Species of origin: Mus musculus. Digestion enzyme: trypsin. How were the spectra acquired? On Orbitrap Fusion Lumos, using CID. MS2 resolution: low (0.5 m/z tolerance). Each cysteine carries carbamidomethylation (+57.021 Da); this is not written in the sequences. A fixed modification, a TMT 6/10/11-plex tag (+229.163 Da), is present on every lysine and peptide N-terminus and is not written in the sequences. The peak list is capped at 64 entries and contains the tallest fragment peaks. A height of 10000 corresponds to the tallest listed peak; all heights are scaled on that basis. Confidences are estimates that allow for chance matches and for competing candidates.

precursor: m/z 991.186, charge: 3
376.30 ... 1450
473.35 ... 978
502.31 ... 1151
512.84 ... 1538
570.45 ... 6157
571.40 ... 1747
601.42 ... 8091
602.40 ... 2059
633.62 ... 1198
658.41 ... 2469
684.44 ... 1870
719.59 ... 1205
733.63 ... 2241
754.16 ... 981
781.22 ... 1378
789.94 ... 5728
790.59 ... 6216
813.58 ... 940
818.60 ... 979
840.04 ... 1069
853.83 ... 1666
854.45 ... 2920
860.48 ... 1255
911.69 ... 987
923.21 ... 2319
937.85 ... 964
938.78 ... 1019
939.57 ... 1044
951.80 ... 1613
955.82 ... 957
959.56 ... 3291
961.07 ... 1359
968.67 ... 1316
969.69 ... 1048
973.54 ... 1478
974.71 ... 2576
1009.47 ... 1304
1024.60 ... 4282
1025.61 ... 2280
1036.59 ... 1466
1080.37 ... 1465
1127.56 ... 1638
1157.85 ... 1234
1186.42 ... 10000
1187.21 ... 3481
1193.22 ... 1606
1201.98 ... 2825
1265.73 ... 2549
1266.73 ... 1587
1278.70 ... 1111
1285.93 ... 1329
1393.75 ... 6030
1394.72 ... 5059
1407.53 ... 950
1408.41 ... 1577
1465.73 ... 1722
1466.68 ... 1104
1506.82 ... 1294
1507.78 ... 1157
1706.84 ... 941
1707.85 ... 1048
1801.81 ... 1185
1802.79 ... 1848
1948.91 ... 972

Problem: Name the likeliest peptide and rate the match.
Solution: QGSVPPLQNQDPPGASENLENPPK
Reliability: very high, 99%

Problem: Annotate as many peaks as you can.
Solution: 376.30 is y1, 473.35 is y2, 502.31 is b3, 570.45 is y3, 571.40 is y3 M+1, 601.42 is b4, 602.40 is b4 M+1, 684.44 is y4, 789.94 is y13 2+, 813.58 is y5, 911.69 is y15 2+, 959.56 is y16-H2O 2+, 968.67 is y16 2+, 1036.59 is b8, 1186.42 is y20 2+, 1201.98 is b21 2+, 1278.70 is b10, 1393.75 is b11, 1394.72 is b11 M+1, 1802.79 is b16